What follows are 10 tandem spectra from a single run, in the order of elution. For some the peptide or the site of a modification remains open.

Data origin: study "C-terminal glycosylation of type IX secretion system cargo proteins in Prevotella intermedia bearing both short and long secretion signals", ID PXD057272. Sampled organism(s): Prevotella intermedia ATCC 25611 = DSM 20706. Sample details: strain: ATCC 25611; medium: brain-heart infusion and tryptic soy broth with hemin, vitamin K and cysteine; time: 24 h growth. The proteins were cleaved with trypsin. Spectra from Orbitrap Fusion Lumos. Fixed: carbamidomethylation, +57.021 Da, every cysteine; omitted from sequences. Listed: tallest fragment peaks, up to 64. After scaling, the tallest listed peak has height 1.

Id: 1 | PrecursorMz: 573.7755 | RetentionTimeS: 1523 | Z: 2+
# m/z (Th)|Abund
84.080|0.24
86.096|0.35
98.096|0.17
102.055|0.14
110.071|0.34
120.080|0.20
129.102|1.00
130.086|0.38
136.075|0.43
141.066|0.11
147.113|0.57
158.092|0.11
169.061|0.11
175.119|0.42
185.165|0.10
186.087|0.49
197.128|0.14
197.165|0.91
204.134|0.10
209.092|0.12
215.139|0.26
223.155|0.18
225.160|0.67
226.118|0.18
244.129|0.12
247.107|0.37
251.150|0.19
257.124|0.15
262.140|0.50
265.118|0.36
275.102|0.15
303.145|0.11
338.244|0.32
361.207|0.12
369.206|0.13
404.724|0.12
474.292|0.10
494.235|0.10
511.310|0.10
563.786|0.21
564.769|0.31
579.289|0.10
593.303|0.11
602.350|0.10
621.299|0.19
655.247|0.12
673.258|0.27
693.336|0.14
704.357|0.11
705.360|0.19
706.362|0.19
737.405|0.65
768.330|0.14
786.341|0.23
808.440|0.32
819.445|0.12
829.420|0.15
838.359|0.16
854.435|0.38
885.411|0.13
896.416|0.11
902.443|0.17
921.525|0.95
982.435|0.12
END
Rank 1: [Acetyl]-SYDHQLVDK
How sure: probable, 90%
Other candidates: none found
Precursor mass error: +1.0 ppm; Bond coverage: 6 of 8; From protein: Small ribosomal subunit protein uS10 (rpsJ, A0A0H5B636); Residues whose order the peaks leave open: S1-Y2, D3-H4
Fragment assignments:
- 84.080: K-NH3 immonium
- 86.096: L/I immonium
- 102.055: a1
- 110.071: H immonium
- 129.102: y1-H2O
- 130.086: y1-NH3
- 136.075: Y immonium
- 147.113: y1
- 244.129: y2-H2O
- 262.140: y2
- 265.118: a2
- 275.102: b2-H2O
- 361.207: y3
- 474.292: y4
- 494.235: int(DHQL)
- 564.769: p-H2O^2+
- 602.350: y5
- 655.247: b5-H2O
- 673.258: b5
- 768.330: b6-H2O
- 786.341: b6
- 854.435: y7
- 885.411: b7
- 982.435: b8-H2O

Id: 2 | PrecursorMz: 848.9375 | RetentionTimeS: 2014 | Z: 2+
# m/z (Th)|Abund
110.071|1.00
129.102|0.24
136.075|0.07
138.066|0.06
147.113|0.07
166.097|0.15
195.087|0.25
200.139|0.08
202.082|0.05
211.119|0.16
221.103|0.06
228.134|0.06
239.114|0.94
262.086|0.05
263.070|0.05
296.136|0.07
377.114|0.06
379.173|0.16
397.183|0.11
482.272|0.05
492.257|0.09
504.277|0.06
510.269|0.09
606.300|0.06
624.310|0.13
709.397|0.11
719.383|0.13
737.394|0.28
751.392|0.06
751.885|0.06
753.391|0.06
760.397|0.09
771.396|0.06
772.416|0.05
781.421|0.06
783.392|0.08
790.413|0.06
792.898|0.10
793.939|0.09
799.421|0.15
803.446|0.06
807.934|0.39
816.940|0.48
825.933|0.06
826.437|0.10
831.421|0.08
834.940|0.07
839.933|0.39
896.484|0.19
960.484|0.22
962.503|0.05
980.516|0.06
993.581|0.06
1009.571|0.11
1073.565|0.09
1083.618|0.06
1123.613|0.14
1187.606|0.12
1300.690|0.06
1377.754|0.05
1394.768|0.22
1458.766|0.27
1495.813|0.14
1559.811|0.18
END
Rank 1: HTGTLNIKDVD[Dehydrated]M[Oxidation]NIK
How sure: likely, 75%
Other candidates: HTGTLNIKD[Dehydrated]VDM[Oxidation]NIK - unlikely, 5%
Fragment assignments for the leading candidate:
- 110.071: H immonium
- 129.102: y1-H2O
- 147.113: y1
- 200.139: int(LN-CO)
- 211.119: a2
- 221.103: b2-H2O
- 228.134: int(LN)
- 239.114: b2
- 262.086: int(M[Oxidation]N)
- 296.136: b3
- 379.173: b4-H2O
- 397.183: b4
- 482.272: a5
- 492.257: b5-H2O
- 510.269: b5
- 606.300: b6-H2O
- 624.310: b6
- 709.397: a7
- 719.383: b7-H2O
- 737.394: b7
- 771.396: y14-H2O^2+
- 816.940: p-CH4SO^2+
- 839.933: p-H2O^2+
- 896.484: y8-CH4SO
- 960.484: y8
- 962.503: b9-H2O
- 980.516: b9
- 1009.571: y9-CH4SO
- 1073.565: y9
- 1123.613: y10-CH4SO
- 1187.606: y10
- 1300.690: y11
- 1394.768: y13-CH4SO
- 1458.766: y13
- 1495.813: y14-CH4SO
- 1559.811: y14

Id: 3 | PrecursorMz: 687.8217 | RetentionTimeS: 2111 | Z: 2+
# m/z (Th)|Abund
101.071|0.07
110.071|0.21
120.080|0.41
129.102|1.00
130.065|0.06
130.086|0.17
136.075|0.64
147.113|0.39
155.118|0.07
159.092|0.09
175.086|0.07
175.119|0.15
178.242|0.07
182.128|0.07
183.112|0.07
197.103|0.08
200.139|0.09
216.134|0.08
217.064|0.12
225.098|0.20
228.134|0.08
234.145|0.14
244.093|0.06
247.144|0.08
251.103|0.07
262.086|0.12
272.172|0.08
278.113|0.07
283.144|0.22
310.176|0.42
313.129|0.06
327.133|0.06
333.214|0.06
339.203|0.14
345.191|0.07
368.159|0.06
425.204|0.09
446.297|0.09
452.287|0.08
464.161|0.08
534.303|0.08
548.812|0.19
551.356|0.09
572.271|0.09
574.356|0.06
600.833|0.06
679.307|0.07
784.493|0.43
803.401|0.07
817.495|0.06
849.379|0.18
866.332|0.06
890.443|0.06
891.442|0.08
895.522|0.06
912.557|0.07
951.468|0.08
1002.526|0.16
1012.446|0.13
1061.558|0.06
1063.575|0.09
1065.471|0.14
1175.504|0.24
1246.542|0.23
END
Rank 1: KAYYSW[Trp->Kynurenin]FDYK
How sure: probable, 90%
Other candidates: none found
Precursor mass error: -0.3 ppm; Bond coverage: 8 of 9; Residues whose order the peaks leave open: S5-W6
Fragment assignments:
- 120.080: F immonium
- 129.102: y1-H2O
- 130.086: y1-NH3
- 136.075: Y immonium
- 147.113: y1
- 159.092: W immonium
- 182.128: b2-H2O
- 183.112: b2-NH3
- 200.139: b2
- 310.176: y2
- 345.191: b3-H2O
- 425.204: y3
- 572.271: y4
- 679.307: p-NH3^2+
- 849.379: y6
- 1012.446: y7
- 1065.471: b8
- 1175.504: y8
- 1246.542: y9

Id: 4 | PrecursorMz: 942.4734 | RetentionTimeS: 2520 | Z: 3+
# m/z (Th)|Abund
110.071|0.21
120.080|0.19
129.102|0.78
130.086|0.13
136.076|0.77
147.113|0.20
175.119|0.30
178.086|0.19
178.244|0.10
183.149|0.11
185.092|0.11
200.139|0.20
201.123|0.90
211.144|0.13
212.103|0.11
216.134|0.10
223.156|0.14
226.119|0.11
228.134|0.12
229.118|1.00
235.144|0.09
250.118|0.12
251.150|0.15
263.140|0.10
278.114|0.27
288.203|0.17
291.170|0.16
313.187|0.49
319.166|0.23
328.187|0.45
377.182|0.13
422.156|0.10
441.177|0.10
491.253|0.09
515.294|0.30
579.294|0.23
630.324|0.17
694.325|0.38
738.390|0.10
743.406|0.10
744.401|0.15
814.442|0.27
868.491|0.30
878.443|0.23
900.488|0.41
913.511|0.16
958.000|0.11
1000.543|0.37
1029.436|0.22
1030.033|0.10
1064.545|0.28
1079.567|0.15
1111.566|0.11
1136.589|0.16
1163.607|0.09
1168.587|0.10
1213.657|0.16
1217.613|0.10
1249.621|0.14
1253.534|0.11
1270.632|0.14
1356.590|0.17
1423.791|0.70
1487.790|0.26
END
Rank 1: DIVYNYE[Methyl]DPSKPINVSVAIDKD[Methyl]M[Oxidation]R
How sure: likely, 75%
Other candidates: DIVYNYE[Methyl]DPSKPINVSVAIDK[Methyl]DM[Oxidation]R - unlikely, 10%
Fragment assignments for the leading candidate:
- 136.076: Y immonium
- 175.119: y1
- 183.149: int(PI-CO)
- 185.092: int(PS)
- 200.139: int(IN-CO)
- 201.123: a2
- 211.144: int(PI)
- 216.134: int(SK)
- 228.134: int(IN)
- 229.118: b2
- 235.144: int(VY-CO)
- 250.118: int(YN-CO)
- 263.140: int(VY)
- 278.114: int(YN)
- 313.187: int(PSK)
- 328.187: b3
- 377.182: int(VYN)
- 422.156: int(YE[Methyl]D)
- 441.177: int(YNY)
- 491.253: b4
- 515.294: y4-CH4SO
- 579.294: y4
- 630.324: y11-H2O^2+
- 694.325: y5
- 743.406: y6-CH4SO
- 744.401: y13^2+
- 814.442: y7-CH4SO
- 868.491: y16-CH4SO^2+
- 878.443: y7
- 900.488: y16^2+
- 913.511: y8-CH4SO
- 958.000: y17^2+
- 1000.543: y9-CH4SO
- 1064.545: y9
- 1163.607: y10
- 1213.657: y11-CH4SO
- 1217.613: y21-CH4SO^2+
- 1249.621: y21^2+
- 1423.791: y13-CH4SO
- 1487.790: y13

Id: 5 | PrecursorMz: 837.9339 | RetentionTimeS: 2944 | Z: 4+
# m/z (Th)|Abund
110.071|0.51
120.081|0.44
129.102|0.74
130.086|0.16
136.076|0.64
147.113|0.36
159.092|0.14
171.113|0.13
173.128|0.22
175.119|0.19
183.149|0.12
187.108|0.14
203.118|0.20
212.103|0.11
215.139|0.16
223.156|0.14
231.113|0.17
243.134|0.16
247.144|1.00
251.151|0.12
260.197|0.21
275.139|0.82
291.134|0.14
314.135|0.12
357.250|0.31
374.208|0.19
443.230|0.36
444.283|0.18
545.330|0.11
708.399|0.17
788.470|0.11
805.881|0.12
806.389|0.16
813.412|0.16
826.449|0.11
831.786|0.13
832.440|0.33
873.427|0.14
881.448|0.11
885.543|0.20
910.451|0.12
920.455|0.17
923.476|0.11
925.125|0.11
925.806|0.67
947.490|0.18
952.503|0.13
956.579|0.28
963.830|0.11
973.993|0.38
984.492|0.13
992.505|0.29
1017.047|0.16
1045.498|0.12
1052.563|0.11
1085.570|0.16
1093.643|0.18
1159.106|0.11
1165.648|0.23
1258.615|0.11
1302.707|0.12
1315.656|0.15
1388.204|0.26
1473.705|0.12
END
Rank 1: [Delta:H(2)C(2)]-TFVSIPTDFFHKGDSVELHIDTYKGEVIK
How sure: unlikely, 30%
Other candidates: none found
Fragment assignments:
- 110.071: H immonium
- 120.081: F immonium
- 129.102: y1-H2O
- 130.086: y1-NH3
- 136.076: Y immonium
- 147.113: y1
- 187.108: int(VS)
- 215.139: int(EL-CO)
- 223.156: int(LH-CO)
- 243.134: int(EL)
- 247.144: a2
- 251.151: int(LH)
- 260.197: y2
- 275.139: b2
- 314.135: int(PTD)
- 374.208: b3
- 443.230: b4-H2O
- 545.330: y5
- 708.399: y12^2+
- 923.476: y16^2+
- 925.806: y24^3+
- 992.505: y26^3+
- 1052.563: y9
- 1165.648: y10
- 1302.707: y11
- 1388.204: y24^2+

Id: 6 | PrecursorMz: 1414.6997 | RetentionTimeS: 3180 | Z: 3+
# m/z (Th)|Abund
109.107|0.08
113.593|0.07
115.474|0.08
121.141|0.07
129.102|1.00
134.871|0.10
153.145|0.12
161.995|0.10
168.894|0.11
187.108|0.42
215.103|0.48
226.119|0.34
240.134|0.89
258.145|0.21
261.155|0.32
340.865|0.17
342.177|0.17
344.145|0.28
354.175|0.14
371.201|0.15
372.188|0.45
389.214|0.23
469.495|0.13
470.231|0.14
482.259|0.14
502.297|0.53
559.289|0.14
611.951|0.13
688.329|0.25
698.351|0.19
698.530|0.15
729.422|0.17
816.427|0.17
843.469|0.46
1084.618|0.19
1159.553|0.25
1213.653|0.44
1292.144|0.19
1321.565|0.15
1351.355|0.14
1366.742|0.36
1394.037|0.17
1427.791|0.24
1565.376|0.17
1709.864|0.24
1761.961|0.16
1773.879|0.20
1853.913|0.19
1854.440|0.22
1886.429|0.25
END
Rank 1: DVEKPQYGLELGTTEVDEDSKM[Oxidation]GYLTIEQINNILQNK via the M+1 peak
How sure: probable, 90%
Other candidates: none found
Bond coverage: 11 of 36; Residues whose order the peaks leave open: D1-V2, K4-E10, L11-L25, T26-I27, Q29-I30, N32-I33, N36-K37
Fragment assignments:
- 129.102: y1-H2O
- 187.108: a2
- 215.103: b2
- 261.155: y2
- 342.177: int(INN)
- 344.145: b3
- 371.201: y3-H2O
- 372.188: y3-NH3
- 389.214: y3
- 502.297: y4
- 559.289: int(PQYGL)
- 688.329: int(PQYGLE)
- 729.422: y6
- 843.469: y7
- 1084.618: y9
- 1159.553: b10
- 1213.653: y10
- 1427.791: y12

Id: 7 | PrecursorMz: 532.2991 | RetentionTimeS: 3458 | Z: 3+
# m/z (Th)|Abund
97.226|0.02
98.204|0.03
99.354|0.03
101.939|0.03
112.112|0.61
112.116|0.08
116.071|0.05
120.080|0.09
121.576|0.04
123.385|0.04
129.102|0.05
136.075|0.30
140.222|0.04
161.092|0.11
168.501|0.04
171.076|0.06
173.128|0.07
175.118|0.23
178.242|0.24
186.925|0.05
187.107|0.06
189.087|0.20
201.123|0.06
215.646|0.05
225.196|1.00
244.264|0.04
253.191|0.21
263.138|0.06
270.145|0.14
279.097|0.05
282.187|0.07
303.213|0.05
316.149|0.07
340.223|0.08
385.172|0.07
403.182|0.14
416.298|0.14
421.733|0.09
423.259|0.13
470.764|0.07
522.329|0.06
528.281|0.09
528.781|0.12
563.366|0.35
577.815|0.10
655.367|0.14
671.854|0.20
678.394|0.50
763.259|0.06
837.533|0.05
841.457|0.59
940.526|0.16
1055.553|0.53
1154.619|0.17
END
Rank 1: [Delta:H(2)C(2)]-LISTVDVYDFLKR
How sure: probable, 85%
Other candidates: none found
Precursor mass error: -0.7 ppm; Bond coverage: 11 of 12; Residues whose order the peaks leave open: L1-I2
Fragment assignments:
- 112.112: a1
- 120.080: F immonium
- 136.075: Y immonium
- 161.092: int(ST-CO)
- 171.076: int(ST-H2O)
- 173.128: int(IS-CO)
- 175.118: y1
- 189.087: int(ST)
- 201.123: int(IS)
- 225.196: a2
- 253.191: b2
- 263.138: int(VY)
- 279.097: int(YD)
- 282.187: y4^2+
- 303.213: y2
- 316.149: int(TVD)
- 340.223: b3
- 403.182: int(STVD)
- 416.298: y3
- 423.259: b4-H2O
- 470.764: y7^2+
- 522.329: b5-H2O
- 528.281: y8^2+
- 563.366: y4
- 577.815: y9^2+
- 655.367: b6
- 671.854: y11^2+
- 678.394: y5
- 841.457: y6
- 940.526: y7
- 1055.553: y8
- 1154.619: y9

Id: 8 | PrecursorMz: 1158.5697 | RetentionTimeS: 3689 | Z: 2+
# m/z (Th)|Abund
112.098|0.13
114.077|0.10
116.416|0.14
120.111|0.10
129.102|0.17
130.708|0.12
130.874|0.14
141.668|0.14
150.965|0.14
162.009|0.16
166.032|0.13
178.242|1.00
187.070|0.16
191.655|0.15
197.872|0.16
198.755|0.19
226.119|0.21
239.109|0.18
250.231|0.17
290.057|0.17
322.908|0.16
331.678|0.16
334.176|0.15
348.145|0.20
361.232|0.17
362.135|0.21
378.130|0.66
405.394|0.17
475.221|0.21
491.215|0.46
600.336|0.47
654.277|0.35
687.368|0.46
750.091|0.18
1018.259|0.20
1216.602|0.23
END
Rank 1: [Formyl]-DYALYVYVTEDGIVSPQIDK
How sure: unlikely, 35%
Other candidates: none found
Fragment assignments:
- 129.102: y1-H2O
- 378.130: b3
- 491.215: b4
- 600.336: y5
- 654.277: b5
- 687.368: y6

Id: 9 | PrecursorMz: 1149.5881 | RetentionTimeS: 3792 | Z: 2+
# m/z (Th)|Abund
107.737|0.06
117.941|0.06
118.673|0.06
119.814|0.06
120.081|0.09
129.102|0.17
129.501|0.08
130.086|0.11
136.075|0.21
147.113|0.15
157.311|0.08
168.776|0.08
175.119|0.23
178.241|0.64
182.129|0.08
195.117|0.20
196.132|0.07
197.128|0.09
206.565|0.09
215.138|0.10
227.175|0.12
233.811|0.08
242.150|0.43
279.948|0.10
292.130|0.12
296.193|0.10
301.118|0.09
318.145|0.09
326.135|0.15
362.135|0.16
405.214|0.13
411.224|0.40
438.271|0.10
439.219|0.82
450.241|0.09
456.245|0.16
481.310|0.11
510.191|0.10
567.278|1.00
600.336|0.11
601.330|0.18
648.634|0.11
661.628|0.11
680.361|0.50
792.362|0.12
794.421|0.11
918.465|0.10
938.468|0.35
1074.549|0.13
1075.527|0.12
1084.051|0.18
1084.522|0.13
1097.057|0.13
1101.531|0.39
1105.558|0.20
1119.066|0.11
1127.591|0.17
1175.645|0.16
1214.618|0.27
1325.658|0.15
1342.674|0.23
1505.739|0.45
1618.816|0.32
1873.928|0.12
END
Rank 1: [Glu->pyro-Glu]-EDVLQILYQLYGSQNNYKK
How sure: likely, 75%
Other candidates: none found
Fragment assignments:
- 129.102: y1-H2O
- 130.086: y1-NH3
- 136.075: Y immonium
- 147.113: y1
- 227.175: int(IL)
- 242.150: int(LQ)
- 292.130: int(YQ)
- 326.135: b3
- 405.214: int(LYQ)
- 411.224: a4
- 438.271: y3
- 439.219: b4
- 456.245: int(DVLQ)
- 567.278: b5
- 680.361: b6
- 794.421: y6
- 938.468: y8
- 1101.531: y9
- 1214.618: y10
- 1325.658: y11-NH3
- 1342.674: y11
- 1505.739: y12
- 1618.816: y13

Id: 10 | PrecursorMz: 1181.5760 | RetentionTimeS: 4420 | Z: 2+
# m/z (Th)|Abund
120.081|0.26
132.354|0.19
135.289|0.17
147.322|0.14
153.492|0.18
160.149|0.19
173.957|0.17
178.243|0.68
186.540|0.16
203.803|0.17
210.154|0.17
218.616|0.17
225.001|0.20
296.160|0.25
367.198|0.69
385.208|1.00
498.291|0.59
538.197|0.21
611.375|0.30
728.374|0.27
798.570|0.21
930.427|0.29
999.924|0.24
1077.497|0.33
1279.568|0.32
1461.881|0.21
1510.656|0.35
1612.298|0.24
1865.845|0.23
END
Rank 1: [Delta:H(2)C(2)]-ISSAIIELTESDFSDFTGFTR
How sure: possible, 40%
Other candidates: none found
Fragment assignments:
- 120.081: F immonium
- 296.160: b3-H2O
- 367.198: b4-H2O
- 385.208: b4
- 498.291: b5
- 611.375: b6
- 728.374: y6
- 930.427: y8
- 1077.497: y9
- 1279.568: y11